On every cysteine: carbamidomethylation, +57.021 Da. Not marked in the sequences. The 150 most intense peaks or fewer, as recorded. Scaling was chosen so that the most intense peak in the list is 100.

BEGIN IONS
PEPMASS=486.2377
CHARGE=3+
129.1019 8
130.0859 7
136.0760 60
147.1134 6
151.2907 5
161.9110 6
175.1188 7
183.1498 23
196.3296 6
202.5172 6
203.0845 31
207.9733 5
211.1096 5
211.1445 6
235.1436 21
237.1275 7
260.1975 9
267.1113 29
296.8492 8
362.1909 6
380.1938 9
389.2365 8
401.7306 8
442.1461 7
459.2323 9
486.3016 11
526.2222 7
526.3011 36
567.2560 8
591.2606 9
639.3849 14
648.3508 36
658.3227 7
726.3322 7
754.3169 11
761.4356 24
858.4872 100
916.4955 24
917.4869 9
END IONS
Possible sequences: {"M[Oxidation]MYVNYLHELK": "low, 60%", "MM[Oxidation]YVNYLHELK": "very low, 35%"}
From protein: Rho GTPase-activating protein 1 isoform X1 (LOC113508769, A0A7E5X5D4) | Protein's organism: Trichoplusia ni
Labelled peaks for the first candidate:
y1	147.1134
y2	260.1975
y3	389.2365
y4	526.3011
y5	639.3849
y6^2	401.7306
y7	916.4955
b3	442.1461
y1-H2O	129.1019
y1-NH3	130.0859
b5-CH4SO	591.2606
b8-NH3^2	526.2222
int. LHE	380.1938
Imm-Y	136.0760

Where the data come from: Organisms in this study: Spodoptera frugiperda and Trichoplusia ni. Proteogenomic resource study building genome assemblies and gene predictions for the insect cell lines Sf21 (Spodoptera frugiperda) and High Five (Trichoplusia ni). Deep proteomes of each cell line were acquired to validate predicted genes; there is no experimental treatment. Conditions of this sample: strain: High Five; material: cells; extract: tryptic peptides, high pH reversed-phase prefractionated; method: MaxQuant Andromeda peak list, HCD FTMS. Enzymatic digestion was performed using trypsin. Where isotope peaks gave a fragment's charge, it was converted to its singly charged m/z.